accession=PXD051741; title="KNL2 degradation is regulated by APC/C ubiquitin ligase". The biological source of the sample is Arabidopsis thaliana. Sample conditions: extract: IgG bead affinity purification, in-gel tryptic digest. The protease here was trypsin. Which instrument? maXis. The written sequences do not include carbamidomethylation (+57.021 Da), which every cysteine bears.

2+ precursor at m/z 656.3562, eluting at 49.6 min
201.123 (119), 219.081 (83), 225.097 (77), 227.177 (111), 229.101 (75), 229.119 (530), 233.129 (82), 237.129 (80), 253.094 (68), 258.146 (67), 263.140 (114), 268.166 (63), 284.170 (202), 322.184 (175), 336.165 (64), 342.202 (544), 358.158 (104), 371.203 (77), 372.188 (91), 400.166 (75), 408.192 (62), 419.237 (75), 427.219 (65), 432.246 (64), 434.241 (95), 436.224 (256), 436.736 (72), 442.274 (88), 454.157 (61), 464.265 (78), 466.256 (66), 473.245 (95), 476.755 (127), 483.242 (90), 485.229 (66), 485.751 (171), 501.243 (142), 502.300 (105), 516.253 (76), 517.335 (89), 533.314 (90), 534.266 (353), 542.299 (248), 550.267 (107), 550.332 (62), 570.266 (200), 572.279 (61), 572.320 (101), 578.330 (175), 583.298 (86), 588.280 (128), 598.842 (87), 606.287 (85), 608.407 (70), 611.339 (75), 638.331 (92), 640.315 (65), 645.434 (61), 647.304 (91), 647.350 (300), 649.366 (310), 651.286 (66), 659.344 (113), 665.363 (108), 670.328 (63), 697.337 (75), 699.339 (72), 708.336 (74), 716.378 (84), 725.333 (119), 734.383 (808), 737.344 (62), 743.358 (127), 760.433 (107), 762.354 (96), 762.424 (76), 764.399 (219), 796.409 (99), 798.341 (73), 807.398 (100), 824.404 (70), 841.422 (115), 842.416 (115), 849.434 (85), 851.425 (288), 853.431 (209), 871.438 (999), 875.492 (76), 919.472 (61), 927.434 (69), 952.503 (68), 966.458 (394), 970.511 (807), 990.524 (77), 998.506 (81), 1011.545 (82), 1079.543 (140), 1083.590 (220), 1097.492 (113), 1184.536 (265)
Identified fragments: 284.170 y2 +HK, 371.203 y3 +S, 534.266 y4 +Y, 647.350 y5 +L, 734.383 y6 +S, 871.438 y7 +H, 436.224 y7^2, 970.511 y8 +V, 485.751 y8^2, 1083.590 y9 +I, 542.299 y9^2, 598.842 y10^2 +L, 229.119 b2 +DL, 342.202 b3 +I, 578.330 b5 +VH, 665.363 b6 +S, 583.298 b10^2, 516.253 y4-H2O, 716.378 y6-H2O, 853.431 y7-H2O, 427.219 y7-H2O^2, 952.503 y8-H2O, 476.755 y8-H2O^2, 760.433 b7-H2O, 201.123 a2, 550.332 a5, 225.097 int(HS), 501.243 int(HSLY)
Peptide call: DLIVHSLYSHK
Probability: 0.99
Formula: C60H94N16O17; Intensity explained: 49%; Bond coverage: 10 of 10; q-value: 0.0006; Observed mass: 1310.698 Da; Termini: one end was not made by the enzyme; Residues whose order the peaks leave open: none